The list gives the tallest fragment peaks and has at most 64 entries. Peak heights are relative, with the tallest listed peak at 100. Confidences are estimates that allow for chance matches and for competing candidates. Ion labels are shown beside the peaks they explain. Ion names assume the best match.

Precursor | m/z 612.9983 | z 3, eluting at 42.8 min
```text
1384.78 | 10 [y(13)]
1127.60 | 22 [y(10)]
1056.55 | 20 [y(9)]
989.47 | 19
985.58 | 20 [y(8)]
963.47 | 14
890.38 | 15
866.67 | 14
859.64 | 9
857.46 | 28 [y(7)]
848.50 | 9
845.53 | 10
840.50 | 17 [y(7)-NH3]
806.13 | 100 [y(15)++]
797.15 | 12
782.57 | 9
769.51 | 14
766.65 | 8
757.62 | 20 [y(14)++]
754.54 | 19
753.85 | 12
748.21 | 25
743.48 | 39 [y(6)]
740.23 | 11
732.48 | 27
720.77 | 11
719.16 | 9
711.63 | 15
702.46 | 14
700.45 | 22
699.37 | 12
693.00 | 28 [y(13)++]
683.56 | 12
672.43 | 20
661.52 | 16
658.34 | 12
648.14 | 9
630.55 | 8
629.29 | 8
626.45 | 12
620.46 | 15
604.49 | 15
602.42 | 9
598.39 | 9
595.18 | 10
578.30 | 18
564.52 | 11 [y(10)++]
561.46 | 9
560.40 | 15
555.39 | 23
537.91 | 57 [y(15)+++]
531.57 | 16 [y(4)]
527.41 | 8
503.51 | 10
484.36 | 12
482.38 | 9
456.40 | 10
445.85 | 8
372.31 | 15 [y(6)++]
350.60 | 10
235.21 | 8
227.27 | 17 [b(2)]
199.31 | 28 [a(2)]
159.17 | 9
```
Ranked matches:
* IIPESGLAAQNPDEVKR [very high, 99%]
Monoisotopic mass: 1835.9741 Da; Precursor mass error: -0.6 ppm; Matched intensity: 42%; Bonds covered: 9 of 16; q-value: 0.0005; Protein's organism: Pogona vitticeps; Measured neutral mass: 1835.973 Da

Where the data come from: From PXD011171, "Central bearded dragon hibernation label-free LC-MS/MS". Sample organism: Pogona vitticeps. Proteins were subjected to digestion with trypsin. Note that the instrument was Orbitrap Fusion Lumos. MS2 resolution: low (0.5 m/z tolerance).